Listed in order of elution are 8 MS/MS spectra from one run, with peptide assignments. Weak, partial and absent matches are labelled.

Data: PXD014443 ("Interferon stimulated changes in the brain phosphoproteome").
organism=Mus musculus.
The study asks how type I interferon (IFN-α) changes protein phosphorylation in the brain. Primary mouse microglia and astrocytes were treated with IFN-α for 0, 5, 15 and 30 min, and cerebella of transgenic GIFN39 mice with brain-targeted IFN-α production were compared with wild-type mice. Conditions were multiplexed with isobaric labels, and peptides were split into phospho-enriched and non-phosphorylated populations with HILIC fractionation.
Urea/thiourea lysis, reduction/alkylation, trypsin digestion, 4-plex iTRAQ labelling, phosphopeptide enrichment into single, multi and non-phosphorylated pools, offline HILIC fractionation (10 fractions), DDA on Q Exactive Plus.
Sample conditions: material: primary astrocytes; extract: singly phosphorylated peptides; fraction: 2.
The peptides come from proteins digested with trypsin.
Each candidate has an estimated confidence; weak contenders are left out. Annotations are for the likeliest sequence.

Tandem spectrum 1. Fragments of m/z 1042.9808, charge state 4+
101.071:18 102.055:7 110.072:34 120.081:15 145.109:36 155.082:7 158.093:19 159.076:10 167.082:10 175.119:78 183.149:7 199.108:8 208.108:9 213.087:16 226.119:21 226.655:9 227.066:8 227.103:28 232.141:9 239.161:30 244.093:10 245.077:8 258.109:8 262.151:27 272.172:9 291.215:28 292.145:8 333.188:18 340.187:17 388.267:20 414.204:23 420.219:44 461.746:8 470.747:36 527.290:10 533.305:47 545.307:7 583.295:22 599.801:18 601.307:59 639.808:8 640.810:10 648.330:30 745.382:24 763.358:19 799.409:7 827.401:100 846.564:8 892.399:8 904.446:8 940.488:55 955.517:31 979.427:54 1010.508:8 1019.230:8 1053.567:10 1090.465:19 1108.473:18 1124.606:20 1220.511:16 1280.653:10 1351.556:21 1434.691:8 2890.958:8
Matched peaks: [(101.071, "Imm-Q"), (102.055, "Imm-E"), (145.109, "cleaved tag"), (155.082, "internal GP"), (158.093, "y1-NH3"), (159.076, "internal AS"), (175.119, "y1"), (199.108, "internal PT"), (213.087, "internal PD"), (227.066, "internal DE-H2O"), (227.103, "internal PE"), (232.141, "b1"), (244.093, "internal DQ"), (245.077, "internal DE"), (258.109, "internal QE"), (262.151, "y2"), (333.188, "y3"), (340.187, "internal PEL"), (420.219, "y4"), (533.305, "y5"), (583.295, "b5-H2O"), (601.307, "b5"), (648.330, "y6"), (763.358, "y7"), (799.409, "a7"), (827.401, "b7"), (892.399, "y8"), (940.488, "b8"), (979.427, "y9"), (1053.567, "b9"), (1090.465, "y10-H2O"), (1108.473, "y10"), (1124.606, "b10"), (1280.653, "b12-H3PO4"), (1351.556, "y12")]
Assignment: (itraq4)-SNGPTPELLASS(ph)PPDNK(itraq4)SPDEATAADQESEDDLSASR isolated at M+2
Confidence: 0.55
Next best: (itraq4)-SNGPTPELLASSPPDNK(itraq4)S(ph)PDEATAADQESEDDLSASR isolated at M+2 - 0.25; (itraq4)-SNGPTPELLAS(ph)SPPDNK(itraq4)SPDEATAADQESEDDLSASR isolated at M+2 - 0.10; (itraq4)-SNGPTPELLASSPPDNK(itraq4)SPDEAT(ph)AADQESEDDLSASR isolated at M+2 - 0.05
Organism: Mus musculus
Neutral mass: 4167.894 Da (M+2 peak)

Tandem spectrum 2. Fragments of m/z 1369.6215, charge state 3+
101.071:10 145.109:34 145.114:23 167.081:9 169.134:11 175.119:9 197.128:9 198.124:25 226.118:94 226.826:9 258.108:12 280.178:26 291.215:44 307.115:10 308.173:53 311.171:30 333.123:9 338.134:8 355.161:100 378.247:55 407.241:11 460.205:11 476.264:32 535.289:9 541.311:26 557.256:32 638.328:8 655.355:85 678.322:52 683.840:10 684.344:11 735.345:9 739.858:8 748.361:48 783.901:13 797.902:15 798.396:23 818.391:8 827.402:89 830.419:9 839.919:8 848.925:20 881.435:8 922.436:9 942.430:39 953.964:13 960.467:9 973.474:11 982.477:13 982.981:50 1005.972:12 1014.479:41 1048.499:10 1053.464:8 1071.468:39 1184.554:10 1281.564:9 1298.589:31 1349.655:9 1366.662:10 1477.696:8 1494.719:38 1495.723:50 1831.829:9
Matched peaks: [(101.071, "Imm-Q"), (145.109, "cleaved tag"), (169.134, "internal PV-CO"), (197.128, "internal PV"), (198.124, "internal PQ-CO"), (226.118, "internal PQ"), (258.108, "internal QE"), (280.178, "a1"), (291.215, "y1"), (308.173, "b1"), (311.171, "internal PVN"), (333.123, "internal M(ox)QG"), (355.161, "internal PQE"), (378.247, "y2"), (407.241, "b2"), (476.264, "b3-H3PO4"), (541.311, "y3"), (638.328, "y4-NH3"), (655.355, "y4"), (678.322, "b5-H3PO4"), (683.840, "b10-H3PO4²⁺"), (684.344, "b10-H3PO4²⁺ iso1"), (735.345, "b6-H3PO4"), (748.361, "b11-H3PO4²⁺"), (797.902, "b12-H3PO4²⁺"), (827.402, "y6"), (942.430, "y7"), (1014.479, "b16-H3PO4²⁺"), (1053.464, "y8-H2O"), (1071.468, "y8"), (1184.554, "y9"), (1281.564, "y10-NH3"), (1298.589, "y10"), (1366.662, "b10-H3PO4"), (1477.696, "y12-NH3"), (1494.719, "y12"), (1495.723, "b11-H3PO4")]
Assignment: (itraq4)-YVS(ph)SDGTEK(itraq4)EEVTM(ox)QGMPQEPVNIEDGDNYSK(itraq4) isolated at M+2
Confidence: 0.65
Next best: (itraq4)-YVSS(ph)DGTEK(itraq4)EEVTM(ox)QGMPQEPVNIEDGDNYSK(itraq4) isolated at M+2 - 0.20; (itraq4)-YVS(ph)SDGTEK(itraq4)EEVTMQGM(ox)PQEPVNIEDGDNYSK(itraq4) isolated at M+2 - 0.10
Organism: Mus musculus
Neutral mass: 4105.843 Da (M+2 peak)

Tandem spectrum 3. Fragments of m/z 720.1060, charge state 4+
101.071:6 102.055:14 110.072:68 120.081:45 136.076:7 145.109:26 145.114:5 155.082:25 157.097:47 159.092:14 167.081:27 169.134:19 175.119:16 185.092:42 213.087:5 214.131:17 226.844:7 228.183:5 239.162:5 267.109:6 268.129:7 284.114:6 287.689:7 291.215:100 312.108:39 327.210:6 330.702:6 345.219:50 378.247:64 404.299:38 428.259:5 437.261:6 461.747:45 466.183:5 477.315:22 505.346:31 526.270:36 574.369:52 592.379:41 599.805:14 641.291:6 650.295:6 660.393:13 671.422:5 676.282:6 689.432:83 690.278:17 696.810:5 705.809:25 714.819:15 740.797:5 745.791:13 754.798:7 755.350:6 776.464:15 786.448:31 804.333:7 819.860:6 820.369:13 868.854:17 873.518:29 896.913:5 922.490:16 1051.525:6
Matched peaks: [(101.071, "Imm-Q"), (102.055, "Imm-E"), (110.072, "Imm-H"), (145.109, "cleaved tag"), (155.082, "internal PG"), (157.097, "internal PS-CO"), (159.092, "Imm-W"), (167.081, "internal PS-H2O"), (185.092, "internal PS"), (267.109, "internal HE"), (284.114, "a1"), (287.689, "y4-H2O²⁺"), (291.215, "y1"), (312.108, "b1"), (345.219, "y5²⁺"), (404.299, "y2"), (428.259, "y7-H2O²⁺"), (437.261, "y7²⁺"), (466.183, "b3"), (505.346, "y3"), (574.369, "y4-H2O"), (592.379, "y4"), (641.291, "b12-H3PO4²⁺"), (671.422, "y5-H2O"), (689.432, "y5"), (690.278, "b12²⁺"), (705.809, "b13-H3PO4²⁺"), (745.791, "b13-H2O²⁺"), (754.798, "b13²⁺"), (755.350, "b14-H3PO4²⁺"), (776.464, "y6"), (804.333, "b14²⁺"), (819.860, "b15-H3PO4²⁺"), (820.369, "b15-H3PO4²⁺ iso1"), (868.854, "b15²⁺"), (873.518, "y7"), (896.913, "b17-H3PO4²⁺")]
Assignment: (itraq4)-S(ph)PGSGSQSSGWHEVEPGLPSPSTLK(itraq4) isolated at M+1
Confidence: 0.98
Next best: none found
Modifications: an iTRAQ 4-plex tag on the N-terminus, phosphorylation on S1 and an iTRAQ 4-plex tag on K25
Intensity explained: 68%
Organism: Mus musculus
Neutral mass: 2876.395 Da (M+1 peak)

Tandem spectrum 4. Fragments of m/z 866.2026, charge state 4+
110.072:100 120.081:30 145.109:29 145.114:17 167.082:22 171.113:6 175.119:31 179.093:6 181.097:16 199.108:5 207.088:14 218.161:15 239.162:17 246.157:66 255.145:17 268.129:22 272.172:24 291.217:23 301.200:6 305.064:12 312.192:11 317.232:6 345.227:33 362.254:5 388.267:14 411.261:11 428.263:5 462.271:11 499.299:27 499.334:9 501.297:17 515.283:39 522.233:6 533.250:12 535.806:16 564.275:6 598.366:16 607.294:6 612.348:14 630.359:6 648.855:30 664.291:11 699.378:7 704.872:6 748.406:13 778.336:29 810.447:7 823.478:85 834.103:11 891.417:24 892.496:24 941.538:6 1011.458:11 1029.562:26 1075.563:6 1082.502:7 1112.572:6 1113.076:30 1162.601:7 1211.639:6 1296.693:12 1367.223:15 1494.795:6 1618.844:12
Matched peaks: [(110.072, "Imm-H"), (120.081, "Imm-F"), (145.109, "cleaved tag"), (171.113, "internal VA"), (175.119, "y1"), (181.097, "internal TP-H2O"), (199.108, "internal TP"), (218.161, "a1"), (246.157, "b1"), (255.145, "y2-NH3"), (272.172, "y2"), (305.064, "internal HS(ph)"), (312.192, "internal PTL"), (317.232, "a2"), (345.227, "b2"), (411.261, "internal PTLV"), (428.263, "y4"), (499.299, "y5"), (515.283, "y10-H3PO4²⁺"), (564.275, "y10²⁺"), (598.366, "y6"), (607.294, "internal PHRTD"), (612.348, "b5-H2O"), (630.359, "b5"), (810.447, "b7-H2O"), (823.478, "y8"), (892.496, "y9-H3PO4"), (941.538, "b8"), (1029.562, "y10-H3PO4"), (1075.563, "b19²⁺"), (1112.572, "y21-H3PO4²⁺"), (1113.076, "y21-H3PO4²⁺ iso1"), (1211.639, "y23-H3PO4²⁺"), (1367.223, "y26-H3PO4²⁺")]
Assignment: (itraq4)-TVPSTPTLVVPHRTDGFAEAIHS(ph)PQVAGVPR isolated at M+1
Confidence: 0.90
Next best: none found
Modifications: an iTRAQ 4-plex tag on the N-terminus and phosphorylation on S23
Intensity explained: 65%
Organism: Mus musculus
Neutral mass: 3460.781 Da (M+1 peak)

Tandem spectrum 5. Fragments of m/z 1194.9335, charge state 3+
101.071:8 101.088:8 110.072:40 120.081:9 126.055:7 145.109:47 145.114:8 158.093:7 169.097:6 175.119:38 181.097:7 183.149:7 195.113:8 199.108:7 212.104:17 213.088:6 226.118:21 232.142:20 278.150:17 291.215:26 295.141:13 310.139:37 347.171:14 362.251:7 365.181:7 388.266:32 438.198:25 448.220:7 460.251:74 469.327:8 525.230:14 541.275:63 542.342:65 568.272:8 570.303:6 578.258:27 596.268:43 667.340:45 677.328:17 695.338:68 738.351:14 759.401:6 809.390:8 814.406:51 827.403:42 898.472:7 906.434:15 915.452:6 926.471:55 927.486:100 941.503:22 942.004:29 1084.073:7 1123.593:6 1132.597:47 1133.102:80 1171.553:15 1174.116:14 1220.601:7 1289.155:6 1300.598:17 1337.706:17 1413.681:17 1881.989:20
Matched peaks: [(101.071, "Imm-Q"), (145.109, "cleaved tag"), (158.093, "y1-NH3"), (175.119, "y1"), (181.097, "internal TP-H2O"), (195.113, "internal PP"), (199.108, "internal TP"), (212.104, "internal PN"), (213.088, "internal PD"), (226.118, "internal PQ"), (232.142, "b1"), (310.139, "internal PPD"), (438.198, "internal PPDQ"), (460.251, "y4"), (469.327, "internal PVK(itraq4)"), (525.230, "internal PPDQS"), (541.275, "b4"), (596.268, "internal PPDQSA"), (738.351, "b6-H2O"), (809.390, "b7-H2O"), (814.406, "y7"), (827.403, "b7"), (898.472, "a8"), (926.471, "b8"), (927.486, "y8"), (941.503, "y15²⁺"), (942.004, "y15²⁺ iso1"), (1084.073, "y18²⁺"), (1123.593, "y19-H2O²⁺"), (1132.597, "y19²⁺"), (1133.102, "y19²⁺ iso1"), (1171.553, "y10"), (1174.116, "y20-H3PO4²⁺"), (1220.601, "b11-H3PO4"), (1300.598, "y11"), (1413.681, "y12"), (1881.989, "y15")]
Assignment: (itraq4)-SPPDQSAVPNT(ph)PPSTPVK(itraq4)LEEDLPQEPTSR isolated at M+1
Confidence: 0.95
Next best: none found
Modifications: an iTRAQ 4-plex tag on the N-terminus, phosphorylation on T11 and an iTRAQ 4-plex tag on K18
Intensity explained: 67%
Organism: Mus musculus
Neutral mass: 3581.779 Da (M+1 peak)

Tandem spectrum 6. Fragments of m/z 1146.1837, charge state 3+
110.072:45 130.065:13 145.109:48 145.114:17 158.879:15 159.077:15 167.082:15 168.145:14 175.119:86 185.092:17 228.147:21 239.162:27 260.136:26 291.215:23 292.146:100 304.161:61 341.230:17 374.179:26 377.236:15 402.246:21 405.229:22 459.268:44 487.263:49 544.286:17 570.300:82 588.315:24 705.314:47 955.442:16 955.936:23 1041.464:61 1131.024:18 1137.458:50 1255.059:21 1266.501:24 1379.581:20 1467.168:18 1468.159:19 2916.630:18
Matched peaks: [(145.109, "cleaved tag"), (159.077, "internal SA"), (175.119, "y1"), (292.146, "b1"), (304.161, "y2"), (341.230, "b2-CH4SO"), (377.236, "a2"), (402.246, "internal EK(itraq4)"), (405.229, "b2"), (705.314, "y7"), (955.442, "y16²⁺"), (955.936, "b14-NH3²⁺"), (1041.464, "y18²⁺"), (1137.458, "y11"), (1255.059, "y22-NH3²⁺"), (1266.501, "y12"), (1379.581, "y13"), (1467.168, "y26-H3PO4²⁺")]
Assignment: (itraq4)-M(ox)LPS(ph)LQESLDGDEK(itraq4)ELESSEEGGSAEER isolated at M+1
Confidence: 0.80
Next best: (itraq4)-M(ox)LPSLQES(ph)LDGDEK(itraq4)ELESSEEGGSAEER isolated at M+1 - 0.05
Neutral mass: 3435.529 Da (M+1 peak)

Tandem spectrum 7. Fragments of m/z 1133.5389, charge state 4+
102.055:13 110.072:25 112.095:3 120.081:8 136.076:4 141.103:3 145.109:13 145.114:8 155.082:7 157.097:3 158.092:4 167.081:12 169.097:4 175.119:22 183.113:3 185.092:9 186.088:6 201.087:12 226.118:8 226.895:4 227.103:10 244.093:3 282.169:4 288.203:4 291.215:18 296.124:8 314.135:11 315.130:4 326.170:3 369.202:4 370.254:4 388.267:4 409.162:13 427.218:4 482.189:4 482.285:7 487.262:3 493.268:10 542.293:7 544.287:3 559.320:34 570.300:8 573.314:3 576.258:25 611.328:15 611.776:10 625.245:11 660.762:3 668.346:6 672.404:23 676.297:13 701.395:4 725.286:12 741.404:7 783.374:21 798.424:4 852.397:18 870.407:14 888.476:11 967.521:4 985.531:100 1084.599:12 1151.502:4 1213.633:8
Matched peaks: [(102.055, "Imm-E"), (110.072, "Imm-H"), (141.103, "internal PA-CO"), (145.109, "cleaved tag"), (155.082, "internal GP"), (157.097, "internal SP-CO"), (158.092, "y1-NH3"), (167.081, "internal SP-H2O"), (169.097, "internal PA"), (175.119, "y1"), (185.092, "internal SP"), (186.088, "internal GQ"), (201.087, "internal AE"), (226.118, "internal AGP"), (227.103, "internal PE"), (244.093, "internal QD"), (282.169, "b1"), (288.203, "y2"), (296.124, "internal PSE-H2O"), (314.135, "internal PSE"), (315.130, "internal ENA"), (326.170, "internal PEV"), (369.202, "b2"), (370.254, "internal K(itraq4)P"), (427.218, "internal PSEL"), (482.285, "b3"), (493.268, "y9²⁺"), (542.293, "y5-NH3"), (559.320, "y5"), (573.314, "internal GQDK(itraq4)"), (576.258, "b10-H3PO4²⁺"), (611.328, "b4"), (611.776, "b11-H3PO4²⁺"), (625.245, "b10²⁺"), (660.762, "b11²⁺"), (668.346, "b5"), (672.404, "y6"), (676.297, "b12-H3PO4²⁺"), (725.286, "b12²⁺"), (741.404, "internal PAGQDK(itraq4)"), (783.374, "b6"), (852.397, "b7-H2O"), (870.407, "b7"), (888.476, "y8"), (967.521, "y9-H2O"), (985.531, "y9"), (1084.599, "y10"), (1151.502, "b10-H3PO4"), (1213.633, "y11")]
Assignment: (itraq4)-HSLEGDSPS(ph)DAEVEAGPAGQDK(itraq4)PEVMENAEVPSELPSSLR isolated at M+2
Confidence: 0.60
Next best: (itraq4)-HSLEGDS(ph)PSDAEVEAGPAGQDK(itraq4)PEVMENAEVPSELPSSLR isolated at M+2 - 0.20; (itraq4)-HSLEGDSPS(ph)DAEVEAGPAGQDK(itraq4)PEVMEN(deam)AEVPSELPSSLR isolated at M+1 - 0.05; something else - 0.15
Organism: Mus musculus
Neutral mass: 4530.126 Da (M+2 peak)

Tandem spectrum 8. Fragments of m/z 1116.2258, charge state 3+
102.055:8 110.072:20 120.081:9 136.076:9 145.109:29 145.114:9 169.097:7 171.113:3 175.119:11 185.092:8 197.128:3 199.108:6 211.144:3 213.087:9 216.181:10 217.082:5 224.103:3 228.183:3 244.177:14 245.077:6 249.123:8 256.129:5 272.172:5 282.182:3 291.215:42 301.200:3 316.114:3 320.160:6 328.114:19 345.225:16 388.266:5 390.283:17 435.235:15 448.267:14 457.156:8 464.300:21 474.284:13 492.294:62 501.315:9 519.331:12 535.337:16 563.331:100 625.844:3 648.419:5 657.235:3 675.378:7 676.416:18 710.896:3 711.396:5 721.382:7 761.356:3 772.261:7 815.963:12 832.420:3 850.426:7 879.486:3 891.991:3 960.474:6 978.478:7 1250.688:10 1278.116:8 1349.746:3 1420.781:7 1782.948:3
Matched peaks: [(102.055, "Imm-E"), (120.081, "Imm-F"), (145.109, "cleaved tag"), (171.113, "internal AV"), (185.092, "internal PD-CO"), (211.144, "internal LP"), (213.087, "internal PD"), (216.181, "a1"), (217.082, "internal DT"), (244.177, "b1"), (245.077, "internal DE"), (249.123, "internal TF"), (282.182, "internal ALP"), (291.215, "y1"), (316.114, "internal DEA"), (320.160, "internal TFA"), (328.114, "internal PDD"), (345.225, "b2"), (390.283, "y2"), (457.156, "internal PDDE"), (464.300, "a3"), (474.284, "b3-H2O"), (492.294, "b3"), (501.315, "y3-H2O"), (519.331, "y3"), (535.337, "a4"), (563.331, "b4"), (625.844, "y8²⁺"), (648.419, "a5"), (657.235, "internal PDDEAE"), (675.378, "y9²⁺"), (676.416, "b5"), (710.896, "y10²⁺"), (711.396, "y10²⁺ iso1"), (721.382, "y5"), (815.963, "y12²⁺"), (832.420, "y6-H2O"), (850.426, "y6"), (960.474, "y7-H2O"), (978.478, "y7"), (1250.688, "y8"), (1349.746, "y9"), (1420.781, "y10")]
Assignment: (itraq4)-VTFALPDDEAEDTS(ph)PLAVK(itraq4)QESDEVK(itraq4) isolated at M+1
Confidence: 0.80
Next best: (itraq4)-VTFALPDDEAEDT(ph)SPLAVK(itraq4)QESDEVK(itraq4) isolated at M+1 - 0.20
Organism: Mus musculus
Neutral mass: 3345.656 Da (M+1 peak)